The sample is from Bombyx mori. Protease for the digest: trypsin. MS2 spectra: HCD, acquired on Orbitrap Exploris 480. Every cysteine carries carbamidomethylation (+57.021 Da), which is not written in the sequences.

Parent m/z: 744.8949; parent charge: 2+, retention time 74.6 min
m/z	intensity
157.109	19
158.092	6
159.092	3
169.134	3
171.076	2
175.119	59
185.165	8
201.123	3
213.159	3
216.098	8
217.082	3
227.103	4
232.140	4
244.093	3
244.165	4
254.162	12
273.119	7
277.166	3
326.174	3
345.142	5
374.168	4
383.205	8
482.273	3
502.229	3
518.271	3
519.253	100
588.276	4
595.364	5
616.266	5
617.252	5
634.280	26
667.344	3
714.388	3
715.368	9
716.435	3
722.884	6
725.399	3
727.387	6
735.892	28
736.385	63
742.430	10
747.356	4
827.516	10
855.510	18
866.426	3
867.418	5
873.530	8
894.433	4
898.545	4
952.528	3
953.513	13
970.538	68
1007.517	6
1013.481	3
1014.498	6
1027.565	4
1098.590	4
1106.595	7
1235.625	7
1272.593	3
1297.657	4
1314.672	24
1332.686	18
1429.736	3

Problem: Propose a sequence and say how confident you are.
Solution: RPEVLFIN(+0.98)GATDR
Posterior probability: 0.99
Also possible: nothing close

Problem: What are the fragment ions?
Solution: 157.109 y1-H2O, 158.092 y1-NH3, 175.119 y1, 185.165 internal-VL-CO, 213.159 internal-VL, 217.082 internal-TD, 227.103 internal-PE, 244.093 internal-N(+0.98)GA, 254.162 b2, 273.119 y2-NH3, 326.174 internal-PEV, 345.142 internal-N(+0.98)GAT, 374.168 y3-NH3, 383.205 b3, 482.273 b4, 502.229 y5-NH3, 519.253 y5, 595.364 b5, 616.266 y6-H2O, 617.252 y6-NH3, 634.280 y6, 725.399 b6-NH3, 735.892 p-H2O²⁺, 736.385 p-NH3²⁺, 742.430 b6, 827.516 a7, 855.510 b7, 894.433 y8, 952.528 b8-H2O, 953.513 b8-NH3, 970.538 b8, 1007.517 y9, 1027.565 b9, 1098.590 b10, 1106.595 y10, 1235.625 y11, 1297.657 b12-NH3, 1314.672 b12, 1332.686 y12

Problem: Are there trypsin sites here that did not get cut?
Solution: Missed sites: 0.

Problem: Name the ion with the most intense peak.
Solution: You are looking at y5 at m/z 519.253, which corresponds to the last 5 residues (GATDR), charge 1+.

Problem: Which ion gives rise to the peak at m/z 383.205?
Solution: Peak m/z 383.205 -> b3: the first 3 residues (RPE), charge 1+.